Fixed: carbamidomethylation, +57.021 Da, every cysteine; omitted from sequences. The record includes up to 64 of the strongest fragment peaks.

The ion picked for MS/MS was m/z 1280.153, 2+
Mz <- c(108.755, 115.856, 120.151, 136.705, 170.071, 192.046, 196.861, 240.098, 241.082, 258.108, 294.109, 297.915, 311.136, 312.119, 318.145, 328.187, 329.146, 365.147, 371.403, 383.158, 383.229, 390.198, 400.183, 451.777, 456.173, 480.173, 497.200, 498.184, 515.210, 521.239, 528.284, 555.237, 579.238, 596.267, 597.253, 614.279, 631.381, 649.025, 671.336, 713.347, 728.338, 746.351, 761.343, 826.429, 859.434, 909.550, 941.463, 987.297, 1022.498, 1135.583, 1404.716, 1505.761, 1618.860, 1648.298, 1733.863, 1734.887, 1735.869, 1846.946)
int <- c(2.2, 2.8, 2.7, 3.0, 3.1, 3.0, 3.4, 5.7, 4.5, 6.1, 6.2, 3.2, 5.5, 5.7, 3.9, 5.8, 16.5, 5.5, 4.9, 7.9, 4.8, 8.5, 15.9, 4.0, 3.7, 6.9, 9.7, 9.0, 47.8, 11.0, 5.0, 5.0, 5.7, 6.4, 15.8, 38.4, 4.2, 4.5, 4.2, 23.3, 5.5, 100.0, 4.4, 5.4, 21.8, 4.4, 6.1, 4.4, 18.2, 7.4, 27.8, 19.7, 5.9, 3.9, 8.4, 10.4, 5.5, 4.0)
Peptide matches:
  [Acetyl]-QSAADVVLDITPTAIYLPQMGGEK [90%]
Modified residues: acetylation on the N-terminus | Calculated monoisotopic mass: 2558.2938 Da | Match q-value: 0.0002 | Stretches of unproven order: Q1-S2, P12-A14, P18-Q19, G21-K24
Identified fragments: y(7) 746.351, b(5) 515.210, b(6) 614.279, y(13) 1404.716, b(7) 713.347, y(8) 859.434, y(14) 1505.761, y(9) 1022.498, b(3) 329.146, b(4) 400.183, b(6)-NH3 597.253, y(5) 521.239, b(5)-H2O 497.200, b(5)-NH3 498.184, y(4) 390.198, b(4)-NH3 383.158, y(10) 1135.583, b(6)-H2O 596.267, b(2) 258.108, b(9) 941.463, y(15) 1618.860, internal VLD 328.187, b(3)-NH3 312.119, b(2)-H2O 240.098, b(3)-H2O 311.136, y(7)-H2O 728.338, b(8) 826.429, internal PTAI 383.229, b(2)-NH3 241.082

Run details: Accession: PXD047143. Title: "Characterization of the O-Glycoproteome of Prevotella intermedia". The sample derives from Prevotella intermedia ATCC 25611 = DSM 20706. Recorded for this sample: strain: ATCC 25611. The proteins were cleaved with trypsin. Spectra were acquired on Orbitrap Fusion Lumos.